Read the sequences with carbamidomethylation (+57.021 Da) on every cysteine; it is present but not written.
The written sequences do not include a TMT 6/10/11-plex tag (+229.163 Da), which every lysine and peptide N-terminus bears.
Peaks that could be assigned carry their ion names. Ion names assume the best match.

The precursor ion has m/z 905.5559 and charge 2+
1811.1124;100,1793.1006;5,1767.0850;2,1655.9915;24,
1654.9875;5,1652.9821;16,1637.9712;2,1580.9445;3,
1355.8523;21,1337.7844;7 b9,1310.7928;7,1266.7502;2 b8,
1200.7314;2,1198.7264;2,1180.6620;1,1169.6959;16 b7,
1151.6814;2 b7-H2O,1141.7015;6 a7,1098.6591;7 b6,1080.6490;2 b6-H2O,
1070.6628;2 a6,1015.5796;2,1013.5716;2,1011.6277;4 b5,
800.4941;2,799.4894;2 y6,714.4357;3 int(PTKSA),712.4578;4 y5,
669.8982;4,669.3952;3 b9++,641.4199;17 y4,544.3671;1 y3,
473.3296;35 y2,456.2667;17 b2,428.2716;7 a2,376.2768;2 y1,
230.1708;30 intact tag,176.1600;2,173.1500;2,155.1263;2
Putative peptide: PEPTKSAPAPK [confident, 99%]
Monoisotopic mass: 1809.0969 Da | Precursor error: +0.2 ppm | Explained intensity: 45% | Backbone bonds with an ion: 7 of 10 | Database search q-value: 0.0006 | Protein match: Histone H2B type 1-D (H2BC5, P58876) | Protein positions: 2-12 | Organism: Homo sapiens | Observed mass: 1809.097 Da | Stretches of unproven order: P1-E2, P3-K5

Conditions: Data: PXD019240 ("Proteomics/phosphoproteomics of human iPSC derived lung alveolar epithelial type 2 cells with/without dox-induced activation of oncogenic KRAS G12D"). Sample from Homo sapiens. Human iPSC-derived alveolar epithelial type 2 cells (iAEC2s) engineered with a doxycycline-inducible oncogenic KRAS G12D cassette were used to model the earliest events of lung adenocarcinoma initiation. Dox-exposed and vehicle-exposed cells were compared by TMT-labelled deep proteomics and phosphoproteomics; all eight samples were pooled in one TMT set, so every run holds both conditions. Sample details: strain: iPSC line with NKX2-1 GFP and SFTPC tdTomato reporters; material: iPSC-derived alveolar epithelial type 2 cells; genotype: doxycycline-inducible KRAS G12D in AAVS1; extract: whole proteome; tmt mix: doxycycline vs vehicle. Digestion: trypsin. Measurements were performed with Q Exactive HF-X as the instrument. Fragment peaks have been charge-reduced to 1+ wherever their charge could be determined.